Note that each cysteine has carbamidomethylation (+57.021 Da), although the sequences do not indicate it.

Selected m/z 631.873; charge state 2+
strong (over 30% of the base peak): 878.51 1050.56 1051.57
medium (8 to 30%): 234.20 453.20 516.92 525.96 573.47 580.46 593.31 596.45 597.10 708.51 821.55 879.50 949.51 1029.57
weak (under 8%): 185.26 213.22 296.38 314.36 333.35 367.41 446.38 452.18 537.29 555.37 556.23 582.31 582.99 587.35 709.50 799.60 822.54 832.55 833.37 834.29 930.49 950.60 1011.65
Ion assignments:
m/z 234.20: y2
m/z 333.35: y3
m/z 446.38: y4
m/z 593.31: y5
m/z 708.51: y6
m/z 821.55: y7
m/z 878.51: y8
m/z 949.51: y9
m/z 1050.56: y10
m/z 525.96: y10^2+
m/z 582.31: y11^2+
m/z 213.22: b2
m/z 555.37: b6
m/z 930.49: b9
m/z 1029.57: b10
m/z 516.92: y10-H2O^2+
m/z 573.47: y11-H2O^2+
m/z 537.29: b6-H2O
m/z 1011.65: b10-H2O
m/z 185.26: a2
m/z 709.50: y6 isotope
m/z 822.54: y7 isotope
m/z 879.50: y8 isotope
m/z 950.60: y9 isotope
m/z 1051.57: y10 isotope
Top candidate: VITAGLDFLVSK (secure)
PTMs: none
Elemental formula: C59H99N13O17
Cleavages seen: 10 of 11

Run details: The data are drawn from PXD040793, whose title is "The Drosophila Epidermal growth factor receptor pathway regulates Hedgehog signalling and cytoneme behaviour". In terms of species, the sample is from Drosophila melanogaster. Conditions of this sample: material: whole larvae; genotype: act-Gal4, Gal80ts > UAS-Ihog-RFP; treatment: RFP-Trap pull-down of Ihog-RFP; time: 18 h transgene expression; extract: RFP-Trap immunoprecipitate. Proteolytic enzyme: trypsin. Spectra were acquired by CID fragmentation; the instrument was LTQ Orbitrap Velos. Low-resolution MS/MS; allow 0.5 m/z on fragment masses.